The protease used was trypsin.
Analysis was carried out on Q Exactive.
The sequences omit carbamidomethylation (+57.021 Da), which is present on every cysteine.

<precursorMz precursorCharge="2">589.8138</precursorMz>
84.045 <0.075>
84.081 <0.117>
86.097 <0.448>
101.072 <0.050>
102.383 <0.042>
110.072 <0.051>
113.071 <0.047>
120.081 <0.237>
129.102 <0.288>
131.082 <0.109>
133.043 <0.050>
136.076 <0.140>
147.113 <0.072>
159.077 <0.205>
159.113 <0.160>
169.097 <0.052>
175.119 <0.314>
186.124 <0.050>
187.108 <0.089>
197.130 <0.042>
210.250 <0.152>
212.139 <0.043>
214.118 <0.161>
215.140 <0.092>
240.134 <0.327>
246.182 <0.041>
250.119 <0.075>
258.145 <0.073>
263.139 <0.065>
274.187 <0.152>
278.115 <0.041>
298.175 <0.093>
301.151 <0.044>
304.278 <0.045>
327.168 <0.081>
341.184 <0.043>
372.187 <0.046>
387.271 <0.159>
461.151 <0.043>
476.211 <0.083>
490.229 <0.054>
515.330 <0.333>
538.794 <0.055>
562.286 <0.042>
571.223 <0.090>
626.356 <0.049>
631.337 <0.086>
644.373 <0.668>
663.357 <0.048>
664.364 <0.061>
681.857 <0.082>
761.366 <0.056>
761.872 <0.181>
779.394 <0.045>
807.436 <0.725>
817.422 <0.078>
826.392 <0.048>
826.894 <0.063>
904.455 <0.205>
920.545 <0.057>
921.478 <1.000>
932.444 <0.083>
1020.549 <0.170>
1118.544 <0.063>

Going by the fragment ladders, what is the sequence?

The 2+ precursor at m/z 589.8138 corresponds to a neutral mass of 1177.613 Da.

Take water plus a proton (19.018) as the start and read the y series from the C-terminus:
y1 175.119: +156.101 = R
y2 274.187: +99.068 = V
y3 387.271: +113.084 = L/I
y4 515.330: +128.059 = Q
y5 644.373: +129.043 = E
y6 807.436: +163.063 = Y
y7 921.478: +114.042 = N
y8 1020.549: +99.071 = V
Delta (MH+ - last y): 158.07 = maybe A + S, or G + T; order not shown

Stepping through the b ions from the N-terminus, beginning from a proton (1.007):
b2 159.077: +158.070 = maybe A + S, or G + T; order not shown
b3 258.145: +99.068 = V
b4 372.187: +114.042 = N

So far the sequence reads <158.070>VNYEQLVR, with masses in place of the unread parts. Leu and Ile weigh the same, so both are written L.

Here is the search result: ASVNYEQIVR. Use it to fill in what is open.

158.070 = AS (calculated 158.069)
Calculated mass 1177.609 Da; observed 1177.613 Da.

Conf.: confident
Labelled peaks:
84.045	imm E-18
86.097	imm L/I
101.072	imm Q
131.082	a2
136.076	imm Y
159.077	b2
159.113	internal SV-28
169.097	internal SV-18
175.119	y1
186.124	internal VN-28
187.108	internal SV
214.118	internal VN
240.134	b3-18
250.119	internal NY-28
258.145	b3
274.187	y2
278.115	internal NY
301.151	internal SVN
372.187	b4
387.271	y3
515.330	y4
626.356	y5-18
644.373	y5
807.436	y6
904.455	y7-17
921.478	y7
1020.549	y8